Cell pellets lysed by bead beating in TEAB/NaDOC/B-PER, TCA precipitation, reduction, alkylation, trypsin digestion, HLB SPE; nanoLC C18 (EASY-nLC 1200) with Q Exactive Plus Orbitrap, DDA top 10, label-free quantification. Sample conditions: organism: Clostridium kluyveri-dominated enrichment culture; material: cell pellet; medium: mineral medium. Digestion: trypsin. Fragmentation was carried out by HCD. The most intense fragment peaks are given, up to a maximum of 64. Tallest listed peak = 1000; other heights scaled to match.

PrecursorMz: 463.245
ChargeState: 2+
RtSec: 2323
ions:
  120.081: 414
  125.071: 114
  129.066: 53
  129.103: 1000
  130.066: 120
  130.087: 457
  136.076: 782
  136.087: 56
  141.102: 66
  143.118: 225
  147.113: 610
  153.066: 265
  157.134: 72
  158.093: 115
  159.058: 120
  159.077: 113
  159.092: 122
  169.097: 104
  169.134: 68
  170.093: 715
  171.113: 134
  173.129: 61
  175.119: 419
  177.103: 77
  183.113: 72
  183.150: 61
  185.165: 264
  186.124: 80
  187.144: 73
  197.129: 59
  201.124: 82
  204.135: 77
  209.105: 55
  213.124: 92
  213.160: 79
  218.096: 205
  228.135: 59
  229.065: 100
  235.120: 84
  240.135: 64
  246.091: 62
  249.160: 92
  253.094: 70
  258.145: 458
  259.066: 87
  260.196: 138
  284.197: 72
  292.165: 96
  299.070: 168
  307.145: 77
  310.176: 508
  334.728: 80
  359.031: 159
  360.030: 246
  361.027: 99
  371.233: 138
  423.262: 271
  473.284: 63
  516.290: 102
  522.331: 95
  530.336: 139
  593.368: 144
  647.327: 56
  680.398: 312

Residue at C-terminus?
Lysine, i.e. K.

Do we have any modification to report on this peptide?
No, nothing to report.

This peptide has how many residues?
8 residues in total.

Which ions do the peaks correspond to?
147.113 [y1 +K]; 310.176 [y2 +Y]; 423.262 [y3 +L]; 522.331 [y4 +V]; 593.368 [y5 +A]; 680.398 [y6 +S]; 246.091 [b2 +NM]; 129.103 [y1-H2O]; 130.087 [y1-NH3]; 292.165 [y2-H2O]; 229.065 [b2-NH3]; 218.096 [a2]; 240.135 [SAV-H2O internal]; 258.145 [SAV internal]; 284.197 [AVL internal]; 371.233 [SAVL internal]; 136.076 [Imm-Y]

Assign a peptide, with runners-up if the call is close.
  NMSAVLYK (0.99)

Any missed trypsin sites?
The peptide contains none.

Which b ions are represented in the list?
b2.